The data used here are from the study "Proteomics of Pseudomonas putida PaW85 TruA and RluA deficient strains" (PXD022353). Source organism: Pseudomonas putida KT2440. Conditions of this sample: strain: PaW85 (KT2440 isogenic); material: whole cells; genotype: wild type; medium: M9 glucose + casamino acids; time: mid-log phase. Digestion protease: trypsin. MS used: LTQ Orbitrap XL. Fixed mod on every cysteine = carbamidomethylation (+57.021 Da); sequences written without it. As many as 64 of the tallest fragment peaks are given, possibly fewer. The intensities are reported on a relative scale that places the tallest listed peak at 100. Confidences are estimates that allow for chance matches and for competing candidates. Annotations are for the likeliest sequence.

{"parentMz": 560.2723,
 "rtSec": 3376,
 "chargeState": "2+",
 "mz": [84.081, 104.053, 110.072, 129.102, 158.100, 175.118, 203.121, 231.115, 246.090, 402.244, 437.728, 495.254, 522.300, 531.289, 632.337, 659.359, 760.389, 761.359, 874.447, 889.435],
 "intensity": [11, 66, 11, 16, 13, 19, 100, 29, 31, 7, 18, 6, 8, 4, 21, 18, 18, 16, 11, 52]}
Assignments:
y1 +R: 175.118
y3 +LN: 402.244
y4 +E: 531.289
y5 +T: 632.337
y6 +Q: 760.389
y7 +E: 889.435
b2 +MV: 231.115
a2: 203.121
imm(M): 104.053
Peptide call: MVEQTELNR
Reliability: 0.85
Lower-ranked matches: MVEQTEINR 0.05
Modifications: none; Formula: C45H78N14O17S; Monoisotopic mass: 1118.5390 Da; Share of listed intensity explained: 67%; Cleavages seen: 6 of 8; Species: Pseudomonas putida; Residues the ladder does not order: M1-V2, L7-N8